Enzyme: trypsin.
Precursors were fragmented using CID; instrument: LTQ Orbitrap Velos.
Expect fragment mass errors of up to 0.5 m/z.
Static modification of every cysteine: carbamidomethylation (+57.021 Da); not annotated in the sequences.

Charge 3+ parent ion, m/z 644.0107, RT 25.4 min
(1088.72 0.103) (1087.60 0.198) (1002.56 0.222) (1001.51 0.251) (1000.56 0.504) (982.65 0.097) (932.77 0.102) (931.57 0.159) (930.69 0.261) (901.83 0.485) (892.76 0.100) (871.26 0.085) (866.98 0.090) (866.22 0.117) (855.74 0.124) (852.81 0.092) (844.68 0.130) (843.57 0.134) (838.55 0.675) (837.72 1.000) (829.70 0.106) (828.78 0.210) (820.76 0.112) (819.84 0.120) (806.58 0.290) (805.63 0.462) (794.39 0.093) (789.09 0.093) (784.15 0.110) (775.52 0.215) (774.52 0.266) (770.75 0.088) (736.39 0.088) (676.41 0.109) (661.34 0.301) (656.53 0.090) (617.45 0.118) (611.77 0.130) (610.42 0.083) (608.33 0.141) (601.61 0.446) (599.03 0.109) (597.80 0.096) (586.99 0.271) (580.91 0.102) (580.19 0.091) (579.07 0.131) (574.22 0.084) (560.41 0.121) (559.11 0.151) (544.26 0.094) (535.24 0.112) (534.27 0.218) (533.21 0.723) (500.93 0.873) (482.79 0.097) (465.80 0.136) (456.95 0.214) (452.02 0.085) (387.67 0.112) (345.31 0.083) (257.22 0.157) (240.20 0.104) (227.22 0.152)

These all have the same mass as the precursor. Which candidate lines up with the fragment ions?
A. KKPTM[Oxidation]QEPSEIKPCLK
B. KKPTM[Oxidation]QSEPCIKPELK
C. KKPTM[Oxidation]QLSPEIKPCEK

Best fit: C

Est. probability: 0.99
Fragment annotation: 240.20: b2-NH3+, 257.22: b2+, 456.95: b8-H2O++, 465.80: b8++, 500.93: y8++, 533.21: y4+, 534.27: y4+ 13C, 544.26: y9++, 579.07: b10++, 601.61: y15+++, 661.34: y5+, 774.52: y6+, 789.09: y13++, 837.72: y14++, 843.57: b7+, 892.76: b15++ or y15-H2O++, 901.83: y15++, 1000.56: y8+, 1001.51: y8+ 13C, 1087.60: y9+, 1088.72: y9+ 13C